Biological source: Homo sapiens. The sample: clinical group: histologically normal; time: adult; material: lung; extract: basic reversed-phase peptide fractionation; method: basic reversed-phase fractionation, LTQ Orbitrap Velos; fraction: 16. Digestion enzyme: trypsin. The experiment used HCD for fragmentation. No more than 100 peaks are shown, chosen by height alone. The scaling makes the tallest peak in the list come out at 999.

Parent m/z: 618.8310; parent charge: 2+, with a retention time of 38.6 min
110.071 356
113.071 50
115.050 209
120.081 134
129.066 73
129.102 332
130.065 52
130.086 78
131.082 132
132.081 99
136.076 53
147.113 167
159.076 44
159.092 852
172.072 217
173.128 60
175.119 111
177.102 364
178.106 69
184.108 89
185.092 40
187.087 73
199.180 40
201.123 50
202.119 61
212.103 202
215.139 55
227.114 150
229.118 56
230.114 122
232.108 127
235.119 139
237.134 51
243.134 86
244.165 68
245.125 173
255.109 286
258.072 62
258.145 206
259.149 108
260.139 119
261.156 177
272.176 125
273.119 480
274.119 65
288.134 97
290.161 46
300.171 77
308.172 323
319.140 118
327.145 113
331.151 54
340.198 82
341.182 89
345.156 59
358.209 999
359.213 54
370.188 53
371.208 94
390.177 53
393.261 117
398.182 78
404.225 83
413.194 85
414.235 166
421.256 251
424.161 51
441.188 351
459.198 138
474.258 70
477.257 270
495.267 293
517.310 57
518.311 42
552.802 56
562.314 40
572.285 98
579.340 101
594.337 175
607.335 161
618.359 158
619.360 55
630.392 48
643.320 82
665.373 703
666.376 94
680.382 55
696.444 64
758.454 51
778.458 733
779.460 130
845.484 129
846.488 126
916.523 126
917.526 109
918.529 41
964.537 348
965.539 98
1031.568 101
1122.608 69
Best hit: [Carbamyl]-AGTWLAVHPNK
ID confidence: very strong
Chemical formula: C56H85N17O15
Calculated mass: 1235.6411 Da
Cleavages seen: 10 of 10
Source protein: Sushi domain-containing protein 2 (SUSD2, Q9UGT4)
Species: Homo sapiens
Neutral mass: 1235.647 Da
Order not fixed by the main ion series: none
Interpreted peaks:
  147.113 y1
  261.156 y2
  358.209 y3
  495.267 y4
  594.337 y5
  665.373 y6
  778.458 y7
  964.537 y8
  1122.608 y10
  115.050 b1
  172.072 b2
  273.119 b3
  459.198 b4
  572.285 b5
  643.320 b6
  129.102 y1-18
  130.086 y1-17
  340.198 y3-18
  341.182 y3-17
  477.257 y4-18
  474.258 y8-17^2+
  552.802 y10-18^2+
  255.109 b3-18
  441.188 b4-18
  245.125 a3
  131.082 GT-28 internal
  159.076 GT internal
  184.108 PN-28 internal
  212.103 PN internal
  235.119 HP internal
  237.134 VH internal
  260.139 TW-28 internal
  272.176 WL-28 internal
  288.134 TW internal
  300.171 WL internal
  308.172 AVH internal
  327.145 GTW-18 internal
  345.156 GTW internal
  371.208 WLA internal
  421.256 LAVH internal
  110.071 imm. H
  159.092 imm. W
  359.213 y3 isotope
  666.376 y6 isotope
  779.460 y7 isotope
  965.539 y8 isotope